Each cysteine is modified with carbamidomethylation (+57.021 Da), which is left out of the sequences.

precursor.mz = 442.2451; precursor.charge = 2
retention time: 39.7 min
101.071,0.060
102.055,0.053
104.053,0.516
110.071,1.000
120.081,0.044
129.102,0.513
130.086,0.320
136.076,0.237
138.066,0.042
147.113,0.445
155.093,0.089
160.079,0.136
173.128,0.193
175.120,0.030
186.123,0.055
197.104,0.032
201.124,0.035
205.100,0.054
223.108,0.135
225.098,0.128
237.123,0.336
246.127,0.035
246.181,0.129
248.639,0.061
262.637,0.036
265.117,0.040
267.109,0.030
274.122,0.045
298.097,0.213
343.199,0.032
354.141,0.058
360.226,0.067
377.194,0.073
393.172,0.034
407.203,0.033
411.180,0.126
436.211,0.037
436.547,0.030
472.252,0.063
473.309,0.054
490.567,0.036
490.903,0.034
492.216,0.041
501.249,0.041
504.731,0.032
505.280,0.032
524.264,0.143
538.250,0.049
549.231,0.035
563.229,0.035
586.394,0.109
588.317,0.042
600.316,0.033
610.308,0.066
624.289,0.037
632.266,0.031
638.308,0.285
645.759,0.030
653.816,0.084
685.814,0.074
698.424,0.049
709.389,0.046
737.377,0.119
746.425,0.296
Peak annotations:
| m/z | ion |
|---|---|
| 147.113 | y1 |
| 246.181 | y2 |
| 360.226 | y3 |
| 473.309 | y4 |
| 586.394 | y5 |
| 746.425 | y6 |
| 298.097 | b2 |
| 411.180 | b3 |
| 524.264 | b4 |
| 262.637 | b4^2 |
| 638.308 | b5 |
| 737.377 | b6 |
| 129.102 | y1-H2O |
| 130.086 | y1-NH3 |
| 343.199 | y3-NH3 |
| 393.172 | b3-H2O |
| 246.127 | internal-CI-CO |
| 274.122 | internal-CI |
| 501.249 | internal-CIIN |
| 110.071 | imm H |
Call: HCIINVK
Reliability: firm, 99%
Mass error: +1.2 ppm
Explained intensity: 54%
Observed mass: 882.476 Da
Residues whose order the peaks leave open: none

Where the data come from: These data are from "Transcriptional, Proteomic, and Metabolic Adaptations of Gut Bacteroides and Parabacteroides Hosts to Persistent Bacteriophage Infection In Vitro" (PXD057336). The protease here was trypsin. Run on Orbitrap Exploris 480, fragmented with HCD.